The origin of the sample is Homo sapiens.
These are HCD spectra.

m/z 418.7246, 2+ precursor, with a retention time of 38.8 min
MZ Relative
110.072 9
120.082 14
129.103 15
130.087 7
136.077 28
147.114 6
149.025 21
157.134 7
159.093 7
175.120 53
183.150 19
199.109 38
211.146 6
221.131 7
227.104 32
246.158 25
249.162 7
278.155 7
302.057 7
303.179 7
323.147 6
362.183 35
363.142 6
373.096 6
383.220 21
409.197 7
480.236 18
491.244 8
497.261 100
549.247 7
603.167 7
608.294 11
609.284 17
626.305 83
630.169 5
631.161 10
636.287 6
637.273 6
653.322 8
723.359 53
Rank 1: LPENHAR
Conf.: firm, 99%
Calculated monoisotopic mass: 835.4300 Da
Precursor mass error: +5.5 ppm
Explained intensity: 72%
Protein match: 1-aminocyclopropane-1-carboxylate synthase-like protein 1 (ACCS, Q96QU6)
Residues: 378-384
Taxon: Homo sapiens
Observed mass: 835.435 Da
Order taken from the database: none
What each peak is: [(110.072, "immonium H"), (175.120, "y1"), (183.150, "a2"), (199.109, "int. PE-CO"), (211.146, "b2"), (227.104, "int. PE"), (246.158, "y2"), (323.147, "int. NHA"), (362.183, "y6++"), (383.220, "y3"), (480.236, "y4-NH3"), (497.261, "y4"), (549.247, "int. PENHA"), (608.294, "y5-H2O"), (609.284, "y5-NH3"), (626.305, "y5"), (723.359, "y6")]